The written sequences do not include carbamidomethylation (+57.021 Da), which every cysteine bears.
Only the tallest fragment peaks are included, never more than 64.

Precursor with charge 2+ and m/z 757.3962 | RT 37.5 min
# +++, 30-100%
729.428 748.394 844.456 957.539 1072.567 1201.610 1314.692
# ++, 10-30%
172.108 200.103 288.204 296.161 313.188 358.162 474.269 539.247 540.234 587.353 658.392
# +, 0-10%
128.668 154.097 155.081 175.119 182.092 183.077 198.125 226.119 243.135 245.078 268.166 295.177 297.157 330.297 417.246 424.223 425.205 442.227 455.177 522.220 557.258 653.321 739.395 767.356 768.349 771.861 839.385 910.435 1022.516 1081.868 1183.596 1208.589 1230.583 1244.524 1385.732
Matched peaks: 175.119: y1 +R, 288.204: y2 +I, 417.246: y3 +E, 474.269: y4 +G, 587.353: y5 +I, 658.392: y6 +A, 729.428: y7 +A, 844.456: y8 +D, 957.539: y9 +L, 1072.567: y10 +D, 1201.610: y11 +E, 1314.692: y12 +I, 1385.732: y13 +A, 200.103: b2 +QA, 313.188: b3 +I, 442.227: b4 +E, 557.258: b5 +D, 1183.596: y11-H2O, 182.092: b2-H2O, 183.077: b2-NH3, 295.177: b3-H2O, 296.161: b3-NH3, 424.223: b4-H2O, 425.205: b4-NH3, 539.247: b5-H2O, 540.234: b5-NH3, 653.321: b6-NH3, 767.356: b7-H2O, 768.349: b7-NH3, 839.385: b8-NH3, 1022.516: b10-H2O, 1208.589: b12-H2O, 172.108: a2, 748.394: p-H2O^2+, 243.135: int IE, 245.078: int ED, 358.162: int IED
ID: QAIEDLDAAIGEIR (99%)
Modified residues: none
Formula: C64H108N18O24
Monoisotopic mass: 1512.7784 Da
Explained intensity: 93%
From protein: Redox sensor histidine kinase response regulator DevS (devS, A0A0D8FXT4)
Neutral mass: 1512.778 Da
Order not fixed by the main ion series: none

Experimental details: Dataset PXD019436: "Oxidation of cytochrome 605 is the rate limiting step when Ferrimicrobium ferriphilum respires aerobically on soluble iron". organism=Ferrimicrobium acidiphilum DSM 19497. Sample conditions: strain: DSM 19497; material: cells. Proteins were cut into peptides with trypsin. For these measurements the instrument was Orbitrap Fusion and fragmentation was done by HCD.